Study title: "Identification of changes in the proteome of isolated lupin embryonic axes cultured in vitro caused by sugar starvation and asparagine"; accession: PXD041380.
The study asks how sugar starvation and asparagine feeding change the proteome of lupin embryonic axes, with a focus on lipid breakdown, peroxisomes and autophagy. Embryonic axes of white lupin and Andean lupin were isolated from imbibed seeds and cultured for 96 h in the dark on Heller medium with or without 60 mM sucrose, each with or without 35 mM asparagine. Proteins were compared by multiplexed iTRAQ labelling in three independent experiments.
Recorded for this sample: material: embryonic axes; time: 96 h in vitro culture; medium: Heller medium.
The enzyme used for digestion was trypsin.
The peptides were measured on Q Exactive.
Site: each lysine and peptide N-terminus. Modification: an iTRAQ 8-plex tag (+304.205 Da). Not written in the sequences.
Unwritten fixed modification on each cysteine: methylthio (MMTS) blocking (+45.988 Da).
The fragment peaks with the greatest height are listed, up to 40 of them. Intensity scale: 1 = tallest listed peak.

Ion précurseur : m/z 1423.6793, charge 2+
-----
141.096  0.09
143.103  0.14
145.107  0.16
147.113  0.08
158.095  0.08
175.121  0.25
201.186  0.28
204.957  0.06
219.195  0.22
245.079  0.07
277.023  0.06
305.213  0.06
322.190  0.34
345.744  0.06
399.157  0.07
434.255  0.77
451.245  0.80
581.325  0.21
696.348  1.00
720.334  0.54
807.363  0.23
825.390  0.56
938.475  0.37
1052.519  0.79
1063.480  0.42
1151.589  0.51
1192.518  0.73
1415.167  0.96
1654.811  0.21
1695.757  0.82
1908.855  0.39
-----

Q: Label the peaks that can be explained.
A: y1 +R 175.121, y2 +F 322.190, y6 720.334, y7 +S 807.363, y10 +GQA 1063.480, y11 +E 1192.518, y16 1695.757, y18 +NV 1908.855, b1 +E 434.255, b2 +F 581.325, b3 +D 696.348, b4 +E 825.390, b5 +L 938.475, b6 +N 1052.519, b7 +V 1151.589, b12 1654.811, y1-NH3 158.095, parent-NH3^2 1415.167, internal DE 245.079, whole tag 305.213

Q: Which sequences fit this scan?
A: EFDELNVGFALDEGQASPGDEFR
Probability correct: 0.99

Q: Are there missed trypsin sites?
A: Zero.

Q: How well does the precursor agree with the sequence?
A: m/z calculated: 1423.6747. Resulting error: +3.2 ppm.

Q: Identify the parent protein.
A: N-acyl-aliphatic-L-amino acid amidohydrolase (Lalb_Chr10g0101881, A0A6A4PX05, Lupinus albus), residues 184 to 206; the same sequence is also encoded elsewhere (other genes: 1).

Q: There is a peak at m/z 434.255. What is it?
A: The peak at m/z 434.255 is b1: the first residue (E), charge 1+.